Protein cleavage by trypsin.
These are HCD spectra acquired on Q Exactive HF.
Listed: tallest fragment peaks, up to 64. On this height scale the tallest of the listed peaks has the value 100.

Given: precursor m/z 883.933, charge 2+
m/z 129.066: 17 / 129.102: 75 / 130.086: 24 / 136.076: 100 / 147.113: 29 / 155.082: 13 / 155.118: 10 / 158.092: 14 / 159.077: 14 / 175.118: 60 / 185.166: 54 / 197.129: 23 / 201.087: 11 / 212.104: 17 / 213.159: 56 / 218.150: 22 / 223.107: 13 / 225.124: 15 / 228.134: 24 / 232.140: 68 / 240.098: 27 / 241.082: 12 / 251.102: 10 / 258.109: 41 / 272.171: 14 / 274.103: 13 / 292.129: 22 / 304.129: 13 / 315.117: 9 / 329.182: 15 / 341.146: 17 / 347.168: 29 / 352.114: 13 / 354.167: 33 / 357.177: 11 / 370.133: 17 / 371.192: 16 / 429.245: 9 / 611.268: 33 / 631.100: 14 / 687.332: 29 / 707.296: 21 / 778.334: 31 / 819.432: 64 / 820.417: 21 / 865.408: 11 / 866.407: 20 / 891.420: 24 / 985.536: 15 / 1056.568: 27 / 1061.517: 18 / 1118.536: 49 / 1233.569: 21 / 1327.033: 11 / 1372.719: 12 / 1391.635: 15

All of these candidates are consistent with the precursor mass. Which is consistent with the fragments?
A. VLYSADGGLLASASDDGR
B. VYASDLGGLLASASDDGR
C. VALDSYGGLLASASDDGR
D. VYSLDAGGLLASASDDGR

A = VLYSADGGLLASASDDGR. The b and y ion matches total 11 for A, 8 for B, 8 for C and 8 for D.

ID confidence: 99%
Explained peaks:
Y immonium 136.076
y2 232.140
y1 175.118
b2 213.159
a2 185.166
y12 1118.536
y8 778.334
y3 347.168
y9 891.420
int(GGL) 228.134
y13 1233.569
y7 707.296
y11 1061.517
y15 1391.635
int(SA) 159.077
y1-NH3 158.092
int(SAD) 274.103
int(YS-CO) 223.107
int(YS) 251.102